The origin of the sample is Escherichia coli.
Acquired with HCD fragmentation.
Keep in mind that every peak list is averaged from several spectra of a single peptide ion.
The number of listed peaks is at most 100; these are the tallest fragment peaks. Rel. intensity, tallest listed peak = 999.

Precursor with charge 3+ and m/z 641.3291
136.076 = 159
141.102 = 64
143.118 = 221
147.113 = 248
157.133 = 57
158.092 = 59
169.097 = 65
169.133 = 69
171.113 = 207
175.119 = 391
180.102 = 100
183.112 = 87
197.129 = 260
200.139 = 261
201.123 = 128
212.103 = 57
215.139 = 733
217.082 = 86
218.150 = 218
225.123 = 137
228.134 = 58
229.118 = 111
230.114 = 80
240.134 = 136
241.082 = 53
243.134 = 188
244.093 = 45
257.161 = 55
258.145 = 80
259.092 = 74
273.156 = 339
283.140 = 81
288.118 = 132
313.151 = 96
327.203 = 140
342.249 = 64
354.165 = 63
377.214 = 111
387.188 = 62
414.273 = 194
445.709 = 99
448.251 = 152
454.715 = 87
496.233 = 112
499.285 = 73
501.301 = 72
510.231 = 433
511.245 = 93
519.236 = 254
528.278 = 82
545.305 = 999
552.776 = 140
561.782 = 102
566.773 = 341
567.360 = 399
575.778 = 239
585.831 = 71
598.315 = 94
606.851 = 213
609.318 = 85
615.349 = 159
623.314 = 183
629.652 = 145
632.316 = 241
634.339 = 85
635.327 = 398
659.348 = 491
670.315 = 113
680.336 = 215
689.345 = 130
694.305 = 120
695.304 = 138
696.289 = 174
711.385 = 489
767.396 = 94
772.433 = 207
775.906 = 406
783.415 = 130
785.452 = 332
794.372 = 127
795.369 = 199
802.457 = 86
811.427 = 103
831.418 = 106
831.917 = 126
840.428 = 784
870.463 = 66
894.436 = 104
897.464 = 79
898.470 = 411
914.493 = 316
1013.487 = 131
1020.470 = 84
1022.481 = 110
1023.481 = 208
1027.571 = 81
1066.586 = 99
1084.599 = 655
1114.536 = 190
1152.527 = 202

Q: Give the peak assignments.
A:
y5	545.305
y14²⁺	840.428
a2	215.139
y6	659.348
y12²⁺	711.385
b8-H2O²⁺	510.231
y13²⁺	775.906
prec-H2O³⁺	635.327
y1	175.119
b9-H2O²⁺	566.773
y5²⁺	273.156
int LN-CO	200.139
b8²⁺	519.236
b10²⁺	632.316
b9²⁺	575.778
b11-H2O²⁺	680.336
y7	772.433
b2	243.134
b10-H2O²⁺	623.314
y4	448.251
b2-H2O	225.123
b11²⁺	689.345
y14-NH3²⁺	831.917
y3	377.214
y14-H2O²⁺	831.418
b7-H2O²⁺	445.709
y13-NH3²⁺	767.396
y15³⁺	598.315
b7²⁺	454.715
y11-NH3²⁺	634.339
y5-NH3	528.278
int NPA	283.140
int EE	259.092
y10²⁺	585.831
int PA	169.097
int PA-CO	141.102
b3-H2O	354.165
y1-NH3	158.092
int LN	228.134
int NP	212.103
int EE-H2O	241.082

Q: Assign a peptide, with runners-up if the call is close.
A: ELEEHNRELLNPATTR, secure